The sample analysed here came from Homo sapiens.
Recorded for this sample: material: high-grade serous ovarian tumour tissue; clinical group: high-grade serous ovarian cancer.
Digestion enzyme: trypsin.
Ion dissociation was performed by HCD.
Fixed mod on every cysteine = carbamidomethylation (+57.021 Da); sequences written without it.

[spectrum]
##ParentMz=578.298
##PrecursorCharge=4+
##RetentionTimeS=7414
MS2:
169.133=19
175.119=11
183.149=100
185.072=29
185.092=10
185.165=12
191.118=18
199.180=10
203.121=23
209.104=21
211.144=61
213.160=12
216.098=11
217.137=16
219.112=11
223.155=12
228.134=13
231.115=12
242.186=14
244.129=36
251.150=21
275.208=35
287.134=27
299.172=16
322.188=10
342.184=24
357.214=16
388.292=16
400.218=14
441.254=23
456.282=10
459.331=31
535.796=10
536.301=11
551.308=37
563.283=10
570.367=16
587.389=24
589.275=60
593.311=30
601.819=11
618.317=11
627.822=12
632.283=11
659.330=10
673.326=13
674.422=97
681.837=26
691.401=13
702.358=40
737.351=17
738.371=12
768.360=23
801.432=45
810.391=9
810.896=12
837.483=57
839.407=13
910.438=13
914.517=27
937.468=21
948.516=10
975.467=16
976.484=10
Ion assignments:
m/z 275.208: y2 +KK
m/z 388.292: y3 +L
m/z 459.331: y4 +A
m/z 587.389: y5 +Q
m/z 674.422: y6 +S
m/z 837.483: y7 +Y
m/z 563.283: y9(2+) +CQ
m/z 810.391: y13(2+)
m/z 738.371: y18(3+)
m/z 211.144: b2 +PL
m/z 342.184: b3 +M
m/z 441.254: b4 +V
m/z 691.401: b6 +IH
m/z 535.796: b9(2+) +HLE
m/z 593.311: b10(2+) +D
m/z 673.326: b11(2+) +C
m/z 737.351: b12(2+) +Q
m/z 570.367: y5-NH3
m/z 948.516: y8-NH3
m/z 976.484: y16-NH3(2+)
m/z 183.149: a2
m/z 185.165: VI-CO internal
m/z 203.121: MV-CO internal
m/z 213.160: VI internal
m/z 216.098: SQ internal
m/z 223.155: IH-CO internal
m/z 231.115: MV internal
m/z 242.186: LK internal
m/z 251.150: IH internal
m/z 287.134: SQA internal
m/z 400.218: SQAL internal
m/z 536.301: b9(2+) 13C
m/z 810.896: y13(2+) 13C
First choice: PLMVIHHLEDCQYSQALKK
Probability correct: 99%
Molecular formula: C102H164N28O29S2
Bonds covered: 14 of 18
Species: Homo sapiens
Measured neutral mass: 2309.163 Da
Order not shown by the fragments: I5-H6, H7-E9